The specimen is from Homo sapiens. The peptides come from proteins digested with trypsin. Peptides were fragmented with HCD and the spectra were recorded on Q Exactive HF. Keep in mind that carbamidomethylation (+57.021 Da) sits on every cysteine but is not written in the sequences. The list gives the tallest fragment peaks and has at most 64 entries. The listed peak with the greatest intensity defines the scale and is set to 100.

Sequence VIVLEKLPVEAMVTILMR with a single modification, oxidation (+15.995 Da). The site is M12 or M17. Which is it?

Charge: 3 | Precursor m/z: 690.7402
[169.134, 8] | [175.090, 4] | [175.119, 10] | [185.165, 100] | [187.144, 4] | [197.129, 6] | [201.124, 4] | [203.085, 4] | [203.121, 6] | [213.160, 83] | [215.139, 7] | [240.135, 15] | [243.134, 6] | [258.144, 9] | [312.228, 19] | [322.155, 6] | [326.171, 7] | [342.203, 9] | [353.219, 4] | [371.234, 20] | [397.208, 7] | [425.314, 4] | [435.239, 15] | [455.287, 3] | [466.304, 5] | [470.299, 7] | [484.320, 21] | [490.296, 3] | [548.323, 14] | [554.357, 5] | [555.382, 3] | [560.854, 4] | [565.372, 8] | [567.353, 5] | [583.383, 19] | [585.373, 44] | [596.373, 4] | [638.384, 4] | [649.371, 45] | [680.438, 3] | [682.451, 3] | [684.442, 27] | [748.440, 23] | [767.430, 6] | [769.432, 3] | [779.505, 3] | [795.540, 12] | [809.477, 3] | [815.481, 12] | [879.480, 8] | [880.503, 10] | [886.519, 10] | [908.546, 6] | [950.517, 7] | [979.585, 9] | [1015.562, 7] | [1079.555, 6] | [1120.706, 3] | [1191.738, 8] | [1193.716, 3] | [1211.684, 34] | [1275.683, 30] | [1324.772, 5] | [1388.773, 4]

There is a fit between y3 at 435.239, y5 at 649.371 and y6 at 748.440 and M17, and none between y3 at 435.239, y5 at 649.371 and y6 at 748.440 and M12. The site is M17, that is, VIVLEKLPVEAMVTILM(ox)R.

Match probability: 0.99
Peak identities:
175.12: y1
322.16: y2
435.24: y3
548.32: y4
649.37: y5
748.44: y6
879.48: y7
950.52: y8
1079.56: y9
1275.68: y11
1388.77: y12
213.16: b2
312.23: b3
425.31: b4
554.36: b5
682.45: b6
795.54: b7
1120.71: b10
560.85: b10++
1191.74: b11
596.37: b11++
585.37: y5-CH4SO
684.44: y6-CH4SO
815.48: y7-CH4SO
886.52: y8-CH4SO
1015.56: y9-CH4SO
1211.68: y11-CH4SO
1324.77: y12-CH4SO
185.17: a2
169.13: int PV-CO
175.09: int AM-CO
187.14: int TI-CO
197.13: int PV
201.12: int VT
203.09: int AM
215.14: int TI
240.14: int EK-H2O
243.13: int LE
258.14: int EK
326.17: int PVE
342.20: int VLE
397.21: int PVEA
455.29: int IVLE
470.30: int VLEK